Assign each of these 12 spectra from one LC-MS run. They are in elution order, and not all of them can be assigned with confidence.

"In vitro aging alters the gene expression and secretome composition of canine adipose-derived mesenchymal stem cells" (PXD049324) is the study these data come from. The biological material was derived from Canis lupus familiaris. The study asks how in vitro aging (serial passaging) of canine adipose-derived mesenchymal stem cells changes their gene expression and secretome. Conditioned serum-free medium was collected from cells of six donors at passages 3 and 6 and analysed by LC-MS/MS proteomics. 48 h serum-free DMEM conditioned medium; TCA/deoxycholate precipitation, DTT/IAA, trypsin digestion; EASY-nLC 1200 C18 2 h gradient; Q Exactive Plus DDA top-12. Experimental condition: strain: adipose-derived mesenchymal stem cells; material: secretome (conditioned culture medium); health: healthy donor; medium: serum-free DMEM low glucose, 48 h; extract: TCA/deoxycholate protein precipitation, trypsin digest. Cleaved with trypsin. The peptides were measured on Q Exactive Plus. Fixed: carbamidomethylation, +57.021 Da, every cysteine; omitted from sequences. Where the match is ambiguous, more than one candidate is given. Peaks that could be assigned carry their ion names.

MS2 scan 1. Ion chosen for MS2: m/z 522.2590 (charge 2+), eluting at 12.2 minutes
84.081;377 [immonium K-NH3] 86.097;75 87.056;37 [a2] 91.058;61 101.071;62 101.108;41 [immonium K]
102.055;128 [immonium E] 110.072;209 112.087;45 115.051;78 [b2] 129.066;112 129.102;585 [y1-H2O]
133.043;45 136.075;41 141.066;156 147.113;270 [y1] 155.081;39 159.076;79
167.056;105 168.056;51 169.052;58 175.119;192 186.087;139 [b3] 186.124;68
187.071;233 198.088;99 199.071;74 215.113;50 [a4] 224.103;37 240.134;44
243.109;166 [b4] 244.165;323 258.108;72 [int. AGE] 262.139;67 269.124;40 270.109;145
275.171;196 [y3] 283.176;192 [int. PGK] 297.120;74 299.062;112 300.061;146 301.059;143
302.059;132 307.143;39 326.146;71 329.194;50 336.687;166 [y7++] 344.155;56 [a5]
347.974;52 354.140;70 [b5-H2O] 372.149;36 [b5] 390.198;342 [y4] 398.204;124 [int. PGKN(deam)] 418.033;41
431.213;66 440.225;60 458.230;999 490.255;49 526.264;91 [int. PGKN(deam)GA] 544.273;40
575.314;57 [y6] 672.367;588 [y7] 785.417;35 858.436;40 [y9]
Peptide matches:
1. GGAGEPGKN(deam)GAK, 0.99
Mods: deamidation on N9 | Molecular formula: C42H70N14O17 | Monoisotopic mass: 1042.5043 Da | From protein: Collagen type III alpha 1 chain (COL3A1, A0A8C0MYN9) | Position in protein: 429-440

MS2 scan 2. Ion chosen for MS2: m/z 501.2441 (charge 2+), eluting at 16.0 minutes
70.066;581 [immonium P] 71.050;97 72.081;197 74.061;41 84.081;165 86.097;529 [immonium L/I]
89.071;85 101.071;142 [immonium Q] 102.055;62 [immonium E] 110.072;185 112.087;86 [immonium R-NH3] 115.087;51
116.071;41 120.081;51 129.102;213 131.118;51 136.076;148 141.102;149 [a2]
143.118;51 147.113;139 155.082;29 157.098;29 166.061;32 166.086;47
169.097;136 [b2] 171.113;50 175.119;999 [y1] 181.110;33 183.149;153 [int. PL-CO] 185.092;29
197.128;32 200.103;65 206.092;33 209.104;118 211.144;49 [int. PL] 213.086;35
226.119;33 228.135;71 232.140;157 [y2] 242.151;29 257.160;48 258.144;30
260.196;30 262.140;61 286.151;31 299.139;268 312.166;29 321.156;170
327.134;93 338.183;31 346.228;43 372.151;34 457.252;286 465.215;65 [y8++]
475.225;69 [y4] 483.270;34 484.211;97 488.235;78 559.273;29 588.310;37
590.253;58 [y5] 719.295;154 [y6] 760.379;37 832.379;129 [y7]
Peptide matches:
1. APLEDQDGR via the M+1 peak, 0.90
Mods: none | Molecular formula: C40H65N13O17 | Monoisotopic mass: 999.4621 Da | From protein: Matrix remodeling associated 5 (MXRA5, A0A8I3PQ72) | Position in protein: 529-537

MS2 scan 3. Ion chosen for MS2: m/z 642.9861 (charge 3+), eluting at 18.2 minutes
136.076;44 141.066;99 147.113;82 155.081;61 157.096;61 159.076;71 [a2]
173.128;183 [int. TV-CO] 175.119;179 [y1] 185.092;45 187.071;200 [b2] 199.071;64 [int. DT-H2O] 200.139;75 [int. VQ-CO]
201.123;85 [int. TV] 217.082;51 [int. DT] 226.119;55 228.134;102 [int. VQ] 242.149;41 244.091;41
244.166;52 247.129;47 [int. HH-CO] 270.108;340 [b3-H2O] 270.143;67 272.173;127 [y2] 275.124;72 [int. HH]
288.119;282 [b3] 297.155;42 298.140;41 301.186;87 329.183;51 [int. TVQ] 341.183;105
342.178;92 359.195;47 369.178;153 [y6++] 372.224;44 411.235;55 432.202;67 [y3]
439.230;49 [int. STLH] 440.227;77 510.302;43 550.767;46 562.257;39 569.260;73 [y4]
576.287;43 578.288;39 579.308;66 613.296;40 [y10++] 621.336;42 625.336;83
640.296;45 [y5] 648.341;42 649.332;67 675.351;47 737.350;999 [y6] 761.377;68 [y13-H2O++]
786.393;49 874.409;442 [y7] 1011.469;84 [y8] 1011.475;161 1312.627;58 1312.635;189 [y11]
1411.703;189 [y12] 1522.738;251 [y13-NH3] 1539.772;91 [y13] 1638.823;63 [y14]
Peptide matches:
1. ADTVQVSTLHHPAHCPR via the M+1 peak, 0.99
Mods: only the fixed ones | Molecular formula: C81H128N28O25S | Monoisotopic mass: 1924.9326 Da | From protein: peptidylprolyl isomerase (FKBP10, A0A8C0YU11) | Position in protein: 153-169

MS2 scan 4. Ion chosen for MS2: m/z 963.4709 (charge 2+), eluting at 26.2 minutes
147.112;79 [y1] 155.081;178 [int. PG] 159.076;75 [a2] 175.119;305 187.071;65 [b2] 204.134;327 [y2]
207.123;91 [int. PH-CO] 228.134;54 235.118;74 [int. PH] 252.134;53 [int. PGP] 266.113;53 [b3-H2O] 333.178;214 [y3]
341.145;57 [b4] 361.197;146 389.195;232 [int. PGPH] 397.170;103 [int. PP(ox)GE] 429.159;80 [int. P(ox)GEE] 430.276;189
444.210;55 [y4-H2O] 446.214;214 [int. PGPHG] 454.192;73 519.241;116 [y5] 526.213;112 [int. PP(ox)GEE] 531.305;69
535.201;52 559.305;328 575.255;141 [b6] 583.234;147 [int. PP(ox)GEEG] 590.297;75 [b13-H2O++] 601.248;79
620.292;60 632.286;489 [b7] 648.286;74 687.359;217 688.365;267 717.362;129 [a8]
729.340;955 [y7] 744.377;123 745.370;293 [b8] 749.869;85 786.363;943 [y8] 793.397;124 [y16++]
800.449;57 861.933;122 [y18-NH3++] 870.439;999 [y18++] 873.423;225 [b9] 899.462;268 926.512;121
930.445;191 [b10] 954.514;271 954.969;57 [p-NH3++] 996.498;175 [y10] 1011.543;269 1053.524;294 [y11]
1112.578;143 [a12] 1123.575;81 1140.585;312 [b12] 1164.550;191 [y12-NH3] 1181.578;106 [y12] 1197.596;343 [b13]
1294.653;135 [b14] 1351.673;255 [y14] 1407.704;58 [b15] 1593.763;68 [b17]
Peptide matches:
1. GEPGPHGIQGPIGPP(ox)GEEGK, 0.70
2. GEPGPHGIQGPIGP(ox)PGEEGK, 0.05

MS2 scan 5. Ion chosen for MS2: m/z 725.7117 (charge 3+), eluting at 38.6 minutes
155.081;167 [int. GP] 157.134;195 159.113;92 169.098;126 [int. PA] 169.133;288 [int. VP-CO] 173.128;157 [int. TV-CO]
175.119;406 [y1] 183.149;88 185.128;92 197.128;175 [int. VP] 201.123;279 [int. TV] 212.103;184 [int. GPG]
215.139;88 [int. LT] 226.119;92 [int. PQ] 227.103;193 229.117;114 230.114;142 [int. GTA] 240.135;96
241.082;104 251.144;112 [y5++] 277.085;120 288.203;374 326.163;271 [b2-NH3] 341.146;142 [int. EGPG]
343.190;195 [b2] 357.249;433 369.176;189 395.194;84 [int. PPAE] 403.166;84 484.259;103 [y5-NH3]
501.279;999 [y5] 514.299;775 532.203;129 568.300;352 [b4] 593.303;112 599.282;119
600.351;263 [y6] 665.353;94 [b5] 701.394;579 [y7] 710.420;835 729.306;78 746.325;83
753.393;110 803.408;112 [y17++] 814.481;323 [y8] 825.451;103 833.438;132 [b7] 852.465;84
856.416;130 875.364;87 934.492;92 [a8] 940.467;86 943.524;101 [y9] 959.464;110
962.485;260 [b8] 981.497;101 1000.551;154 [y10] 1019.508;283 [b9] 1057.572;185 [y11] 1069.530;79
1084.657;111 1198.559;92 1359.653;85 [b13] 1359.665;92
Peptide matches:
1. WRPQPPAEGPGGELTVPGTAR via the M+2 peak, 0.99
Mods: none | Molecular formula: C96H149N29O29 | Monoisotopic mass: 2172.1076 Da

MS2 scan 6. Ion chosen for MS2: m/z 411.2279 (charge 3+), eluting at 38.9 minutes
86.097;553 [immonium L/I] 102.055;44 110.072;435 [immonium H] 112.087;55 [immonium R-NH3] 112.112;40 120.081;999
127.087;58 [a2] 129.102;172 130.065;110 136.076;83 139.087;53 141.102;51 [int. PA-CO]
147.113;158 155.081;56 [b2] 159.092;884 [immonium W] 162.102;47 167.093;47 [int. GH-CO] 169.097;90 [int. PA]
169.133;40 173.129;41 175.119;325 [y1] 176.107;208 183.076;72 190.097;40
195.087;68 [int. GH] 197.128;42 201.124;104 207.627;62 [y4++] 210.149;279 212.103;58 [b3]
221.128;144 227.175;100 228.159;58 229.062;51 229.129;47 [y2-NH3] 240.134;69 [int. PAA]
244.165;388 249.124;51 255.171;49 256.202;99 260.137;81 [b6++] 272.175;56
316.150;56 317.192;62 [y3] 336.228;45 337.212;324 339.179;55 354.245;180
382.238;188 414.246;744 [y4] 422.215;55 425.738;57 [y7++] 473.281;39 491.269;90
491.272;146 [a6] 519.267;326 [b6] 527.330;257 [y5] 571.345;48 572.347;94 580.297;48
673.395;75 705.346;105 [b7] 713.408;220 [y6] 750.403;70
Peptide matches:
1. PGGLGHWLPAAR, 0.99
Mods: none | Molecular formula: C57H86N18O13 | Monoisotopic mass: 1230.6622 Da | From protein: EMILIN-1 (EMILIN1, A0A8C0MHZ2) | Position in protein: 437-448

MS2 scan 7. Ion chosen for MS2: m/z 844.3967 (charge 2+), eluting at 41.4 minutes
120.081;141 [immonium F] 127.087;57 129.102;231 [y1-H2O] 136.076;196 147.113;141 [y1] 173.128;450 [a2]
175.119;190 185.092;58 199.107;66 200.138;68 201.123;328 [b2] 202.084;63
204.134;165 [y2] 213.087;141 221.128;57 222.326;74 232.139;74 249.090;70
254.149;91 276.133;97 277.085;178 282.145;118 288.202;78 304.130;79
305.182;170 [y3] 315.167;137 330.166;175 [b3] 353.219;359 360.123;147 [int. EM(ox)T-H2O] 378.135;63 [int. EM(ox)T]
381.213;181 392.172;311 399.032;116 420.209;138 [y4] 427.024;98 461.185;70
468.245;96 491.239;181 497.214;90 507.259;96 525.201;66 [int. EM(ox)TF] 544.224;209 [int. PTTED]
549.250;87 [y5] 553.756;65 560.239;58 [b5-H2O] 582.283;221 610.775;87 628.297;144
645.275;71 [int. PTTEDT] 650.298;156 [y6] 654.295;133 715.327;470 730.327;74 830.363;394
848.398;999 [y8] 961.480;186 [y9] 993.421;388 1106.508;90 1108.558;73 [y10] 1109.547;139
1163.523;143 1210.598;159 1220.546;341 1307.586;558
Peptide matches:
1. SLEM(ox)TFIPTTEDTGK via the M+2 peak, 0.90
Mods: oxidation on M4 | Molecular formula: C72H116N16O28S | Monoisotopic mass: 1684.7866 Da | From protein: Vascular cell adhesion protein 1 (VCAM1, Q28260) | Position in protein: 465-479

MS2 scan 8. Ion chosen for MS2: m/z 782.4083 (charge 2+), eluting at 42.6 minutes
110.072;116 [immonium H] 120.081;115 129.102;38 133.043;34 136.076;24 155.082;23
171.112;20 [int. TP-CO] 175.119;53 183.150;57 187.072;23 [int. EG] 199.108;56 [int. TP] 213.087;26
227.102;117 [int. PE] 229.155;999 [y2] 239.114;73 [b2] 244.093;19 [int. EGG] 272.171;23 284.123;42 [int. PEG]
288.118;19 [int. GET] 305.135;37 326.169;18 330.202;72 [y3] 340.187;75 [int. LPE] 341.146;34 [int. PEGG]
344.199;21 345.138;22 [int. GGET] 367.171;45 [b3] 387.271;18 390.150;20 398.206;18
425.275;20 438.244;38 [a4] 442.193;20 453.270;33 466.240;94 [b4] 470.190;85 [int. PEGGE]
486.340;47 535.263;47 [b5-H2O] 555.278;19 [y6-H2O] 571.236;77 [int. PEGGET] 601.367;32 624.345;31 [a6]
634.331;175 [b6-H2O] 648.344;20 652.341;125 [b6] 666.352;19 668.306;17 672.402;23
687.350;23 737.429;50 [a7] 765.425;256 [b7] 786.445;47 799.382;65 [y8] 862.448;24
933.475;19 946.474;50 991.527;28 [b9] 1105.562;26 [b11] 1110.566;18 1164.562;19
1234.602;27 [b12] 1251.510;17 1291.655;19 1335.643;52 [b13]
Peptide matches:
1. HTQVSVLPEGGETPL, 0.90
Mods: none | Molecular formula: C68H110N18O24 | Monoisotopic mass: 1562.7940 Da | From protein: Gelsolin (GSN, A0A8I3P0N3) | Position in protein: 463-477

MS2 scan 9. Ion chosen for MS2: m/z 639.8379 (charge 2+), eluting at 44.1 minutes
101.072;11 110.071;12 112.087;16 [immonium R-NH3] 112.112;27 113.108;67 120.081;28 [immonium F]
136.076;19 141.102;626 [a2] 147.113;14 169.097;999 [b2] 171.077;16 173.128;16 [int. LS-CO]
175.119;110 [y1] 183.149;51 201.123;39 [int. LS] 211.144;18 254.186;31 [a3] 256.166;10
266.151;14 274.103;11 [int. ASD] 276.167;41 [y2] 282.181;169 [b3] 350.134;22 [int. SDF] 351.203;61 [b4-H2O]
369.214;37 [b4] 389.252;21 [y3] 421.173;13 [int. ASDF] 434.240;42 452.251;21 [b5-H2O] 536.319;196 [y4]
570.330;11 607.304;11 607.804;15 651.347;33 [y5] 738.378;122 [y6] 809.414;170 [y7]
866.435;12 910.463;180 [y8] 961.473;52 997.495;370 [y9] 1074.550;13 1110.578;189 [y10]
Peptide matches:
1. (+26)-AALSTASDFITR, 0.85
Mods: an acetaldehyde adduct on the N-terminus | Monoisotopic mass: 1277.6616 Da | From protein: Gelsolin (GSN, A0A8I3P0N3) | Position in protein: 446-457

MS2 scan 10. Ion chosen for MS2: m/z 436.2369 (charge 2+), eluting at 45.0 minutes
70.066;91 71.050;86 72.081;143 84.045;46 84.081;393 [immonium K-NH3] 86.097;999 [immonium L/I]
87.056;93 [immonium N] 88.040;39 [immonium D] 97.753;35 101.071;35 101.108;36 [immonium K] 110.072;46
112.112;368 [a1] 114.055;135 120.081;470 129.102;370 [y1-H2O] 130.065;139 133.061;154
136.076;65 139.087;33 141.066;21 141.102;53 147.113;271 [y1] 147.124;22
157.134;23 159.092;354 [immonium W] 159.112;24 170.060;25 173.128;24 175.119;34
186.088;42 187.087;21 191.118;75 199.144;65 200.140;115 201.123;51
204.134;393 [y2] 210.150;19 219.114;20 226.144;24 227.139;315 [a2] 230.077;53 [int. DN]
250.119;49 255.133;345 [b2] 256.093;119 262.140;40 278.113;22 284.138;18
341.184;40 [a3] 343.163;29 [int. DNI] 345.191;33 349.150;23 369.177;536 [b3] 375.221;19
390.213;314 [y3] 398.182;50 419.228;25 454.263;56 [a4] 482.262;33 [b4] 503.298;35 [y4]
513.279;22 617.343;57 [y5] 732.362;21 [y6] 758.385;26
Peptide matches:
1. (+26)-LDNIWGK, 0.90
Mods: an acetaldehyde adduct on the N-terminus | Monoisotopic mass: 870.4600 Da

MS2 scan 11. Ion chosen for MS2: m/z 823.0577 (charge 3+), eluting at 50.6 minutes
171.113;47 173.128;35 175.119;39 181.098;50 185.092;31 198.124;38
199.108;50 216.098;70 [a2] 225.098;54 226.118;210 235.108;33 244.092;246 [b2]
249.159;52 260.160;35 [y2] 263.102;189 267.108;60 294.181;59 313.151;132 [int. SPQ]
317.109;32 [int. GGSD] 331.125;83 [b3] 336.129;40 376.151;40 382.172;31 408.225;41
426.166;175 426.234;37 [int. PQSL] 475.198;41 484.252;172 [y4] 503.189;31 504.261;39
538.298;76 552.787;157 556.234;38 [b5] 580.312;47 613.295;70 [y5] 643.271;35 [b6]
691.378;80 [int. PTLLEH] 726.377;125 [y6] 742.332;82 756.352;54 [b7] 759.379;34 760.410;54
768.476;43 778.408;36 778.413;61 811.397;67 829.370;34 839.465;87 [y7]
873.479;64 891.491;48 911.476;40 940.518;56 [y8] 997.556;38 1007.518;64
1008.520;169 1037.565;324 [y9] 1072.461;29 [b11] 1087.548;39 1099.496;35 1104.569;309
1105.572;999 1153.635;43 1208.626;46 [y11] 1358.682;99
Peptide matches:
1. NESPQSLGGSDWGNPTLLEHSLQ via the M+1 peak, 0.99
Mods: none | Molecular formula: C105H160N30O39 | Monoisotopic mass: 2465.1459 Da

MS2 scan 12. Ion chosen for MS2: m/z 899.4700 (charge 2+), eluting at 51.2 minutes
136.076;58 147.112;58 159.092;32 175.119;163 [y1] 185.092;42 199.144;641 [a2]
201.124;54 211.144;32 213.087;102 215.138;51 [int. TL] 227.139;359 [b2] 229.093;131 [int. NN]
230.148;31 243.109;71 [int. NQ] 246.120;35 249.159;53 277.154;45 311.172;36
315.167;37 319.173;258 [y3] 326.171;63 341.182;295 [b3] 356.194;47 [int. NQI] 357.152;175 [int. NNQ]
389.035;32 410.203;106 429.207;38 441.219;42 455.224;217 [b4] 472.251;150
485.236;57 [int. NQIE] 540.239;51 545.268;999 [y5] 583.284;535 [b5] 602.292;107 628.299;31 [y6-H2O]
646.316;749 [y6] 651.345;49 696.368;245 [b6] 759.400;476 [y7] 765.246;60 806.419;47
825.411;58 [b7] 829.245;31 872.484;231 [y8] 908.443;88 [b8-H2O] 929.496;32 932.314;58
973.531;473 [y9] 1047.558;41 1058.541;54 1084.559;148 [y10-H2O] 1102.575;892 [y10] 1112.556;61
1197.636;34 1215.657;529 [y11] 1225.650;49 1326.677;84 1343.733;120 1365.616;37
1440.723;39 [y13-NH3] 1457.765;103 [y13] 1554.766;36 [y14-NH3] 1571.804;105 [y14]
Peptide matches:
1. (+26)-SLNNQIETLLTPEGSR, 0.90
Mods: an acetaldehyde adduct on the N-terminus | Monoisotopic mass: 1796.9268 Da | From protein: Collagen alpha-2(I) chain (COL1A2, O46392) | Position in protein: 1141-1156